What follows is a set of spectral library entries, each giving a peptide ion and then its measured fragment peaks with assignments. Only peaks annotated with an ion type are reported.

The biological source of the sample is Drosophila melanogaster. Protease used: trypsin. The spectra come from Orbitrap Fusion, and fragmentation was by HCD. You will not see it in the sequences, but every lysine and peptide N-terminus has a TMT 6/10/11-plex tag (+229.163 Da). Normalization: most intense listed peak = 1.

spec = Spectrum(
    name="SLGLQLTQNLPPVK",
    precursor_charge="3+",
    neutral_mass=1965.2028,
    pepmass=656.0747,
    mzs=[169.134,197.129,200.139,215.139,228.134,230.114,230.170,243.109,286.702,317.202,325.187,335.228,344.156,356.193,376.276,430.286,457.240,459.313,475.344,487.308,572.397,600.392,651.439,669.450,700.456,728.451,782.534,813.540,841.535,924.572,942.582,1070.641,1071.644,1184.683,1185.687],
    intensities=[0.033,0.054,0.019,0.048,0.020,0.066,0.202,0.059,0.140,0.040,0.033,0.268,0.047,0.020,0.398,0.065,0.032,0.025,0.122,0.247,0.592,0.343,0.023,1.000,0.065,0.637,0.027,0.029,0.225,0.049,0.108,0.038,0.040,0.087,0.088],
    ion=["PV-CO internal","PV internal","NL-CO internal","LT internal","NL internal","TQ internal","cleaved tag","QN internal","y3++","b1","NLP internal","y4++","TQN internal","QNL internal","y1","b2","LTQN internal","a3","y2","b3","y3","b4","y4-H2O","y4","a5","b5","y5","a6","b6","b7-H2O","b7","b8","b8 13C","b9","b9 13C"]
)
ID confidence: 0.99